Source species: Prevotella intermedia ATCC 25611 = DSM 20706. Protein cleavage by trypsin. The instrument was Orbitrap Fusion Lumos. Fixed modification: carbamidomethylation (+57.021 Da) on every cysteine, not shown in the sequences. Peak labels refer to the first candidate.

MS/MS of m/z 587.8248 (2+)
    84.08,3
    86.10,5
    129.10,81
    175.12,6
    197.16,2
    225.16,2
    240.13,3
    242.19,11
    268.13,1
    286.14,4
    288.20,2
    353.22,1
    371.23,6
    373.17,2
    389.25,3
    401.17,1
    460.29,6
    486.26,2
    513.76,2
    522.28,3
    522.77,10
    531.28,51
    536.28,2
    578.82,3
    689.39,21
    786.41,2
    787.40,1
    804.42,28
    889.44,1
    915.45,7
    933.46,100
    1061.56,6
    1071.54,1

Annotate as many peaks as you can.
y1 +R = 175.12, y2 +I = 288.20, y3 +T = 389.25, y4 +A = 460.29, y6 +TQ = 689.39, y7 +D = 804.42, y8 +E = 933.46, y9 +K = 1061.56, y9++ = 531.28, b2 +IK = 242.19, b3 +E = 371.23, b4 +D = 486.26, y7-NH3 = 787.40, y8-H2O = 915.45, y9-H2O++ = 522.28, y9-NH3++ = 522.77, b2-NH3 = 225.16, b3-H2O = 353.22, p-H2O++ = 578.82, int. KED = 373.17, imm(K-NH3) = 84.08, imm(L/I) = 86.10

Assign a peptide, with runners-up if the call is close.
IKEDTQATIR, 99%

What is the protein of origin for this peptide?
Proline--tRNA ligase (proS, A0A2M8M3A4), residues 454 to 463.